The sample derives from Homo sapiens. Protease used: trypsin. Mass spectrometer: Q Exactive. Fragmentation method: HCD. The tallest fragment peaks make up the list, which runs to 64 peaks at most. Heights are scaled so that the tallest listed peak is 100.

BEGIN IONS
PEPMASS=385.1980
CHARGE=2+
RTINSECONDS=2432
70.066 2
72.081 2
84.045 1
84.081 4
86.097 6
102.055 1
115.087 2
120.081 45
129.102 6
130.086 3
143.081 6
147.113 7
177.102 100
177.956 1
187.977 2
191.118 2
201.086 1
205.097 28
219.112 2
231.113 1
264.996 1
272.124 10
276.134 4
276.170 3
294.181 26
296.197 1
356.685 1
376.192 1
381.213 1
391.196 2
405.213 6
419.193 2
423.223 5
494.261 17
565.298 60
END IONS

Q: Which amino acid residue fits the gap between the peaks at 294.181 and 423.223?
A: The gap comes to 129.042. The residue that fits is glutamate (E), residue mass 129.043.

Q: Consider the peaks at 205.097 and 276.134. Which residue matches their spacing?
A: A residue mass of 71.037, that of alanine (A), matches the observed gap of 71.037.

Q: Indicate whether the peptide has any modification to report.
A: No modification to report.

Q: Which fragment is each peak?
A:
ion	m/z
y1	147.113
y2	294.181
y3	423.223
y4	494.261
y5	565.298
y6²⁺	356.685
b2	205.097
b3	276.134
y1-H2O	129.102
y1-NH3	130.086
y2-H2O	276.170
y3-H2O	405.213
a2	177.102
parent-H2O²⁺	376.192
internal AA-CO	115.087
internal AA	143.081
internal FA-CO	191.118
internal AE	201.086
internal FA	219.112
internal AAE	272.124
internal FAAE	419.193
immonium E-H2O	84.045
immonium K-NH3	84.081
immonium E	102.055
immonium F	120.081

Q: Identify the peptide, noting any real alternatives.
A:
- GFAAEFK, probability 99%

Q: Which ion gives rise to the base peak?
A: m/z 177.102: a2, the first 2 residues (GF), charge 1+, minus CO.

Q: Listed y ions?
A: y1, y2, y3, y4, y5 and y6.

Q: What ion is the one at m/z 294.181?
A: Ion: y2. m/z: 294.181. Corresponds to the last 2 residues (FK), charge 1+.

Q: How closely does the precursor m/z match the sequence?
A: Theoretical m/z = 385.1976, thus error = +1.0 ppm.